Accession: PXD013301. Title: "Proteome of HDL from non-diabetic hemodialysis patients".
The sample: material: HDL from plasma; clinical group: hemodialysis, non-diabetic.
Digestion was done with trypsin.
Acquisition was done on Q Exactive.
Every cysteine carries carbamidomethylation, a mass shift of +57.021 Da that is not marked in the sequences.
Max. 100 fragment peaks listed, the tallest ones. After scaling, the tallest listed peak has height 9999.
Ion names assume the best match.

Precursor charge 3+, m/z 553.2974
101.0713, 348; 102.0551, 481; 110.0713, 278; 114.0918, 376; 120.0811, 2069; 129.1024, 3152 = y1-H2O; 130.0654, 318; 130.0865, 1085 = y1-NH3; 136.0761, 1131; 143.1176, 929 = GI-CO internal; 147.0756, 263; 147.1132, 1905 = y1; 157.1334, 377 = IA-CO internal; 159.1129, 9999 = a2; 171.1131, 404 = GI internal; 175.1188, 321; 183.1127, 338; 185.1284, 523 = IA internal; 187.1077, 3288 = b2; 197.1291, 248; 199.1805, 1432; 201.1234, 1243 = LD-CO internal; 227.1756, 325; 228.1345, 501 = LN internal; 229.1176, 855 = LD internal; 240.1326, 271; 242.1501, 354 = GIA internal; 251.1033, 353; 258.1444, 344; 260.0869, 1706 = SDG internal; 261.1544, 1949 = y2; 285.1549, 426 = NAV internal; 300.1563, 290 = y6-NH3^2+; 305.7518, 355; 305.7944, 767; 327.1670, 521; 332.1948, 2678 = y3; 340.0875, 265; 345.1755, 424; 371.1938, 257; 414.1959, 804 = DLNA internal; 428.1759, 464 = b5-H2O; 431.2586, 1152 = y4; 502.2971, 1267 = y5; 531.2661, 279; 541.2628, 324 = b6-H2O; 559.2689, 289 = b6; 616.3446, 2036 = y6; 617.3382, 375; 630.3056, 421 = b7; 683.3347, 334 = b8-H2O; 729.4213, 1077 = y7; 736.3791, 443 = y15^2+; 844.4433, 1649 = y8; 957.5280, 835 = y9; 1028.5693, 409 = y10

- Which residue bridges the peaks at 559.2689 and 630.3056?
  Delta = 71.0367; match: alanine (A) (residue mass 71.0371).

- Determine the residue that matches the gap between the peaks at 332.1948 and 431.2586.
  The gap comes to 99.0638. The residue that fits is valine (V), residue mass 99.0684.

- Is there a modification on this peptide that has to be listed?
  The answer is no.

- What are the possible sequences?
  SVSDGIAALDLNAVANK
Estimated probability: 99%

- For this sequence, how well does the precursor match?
  That is an error of +1.3 ppm, since the calculated m/z is 553.2967.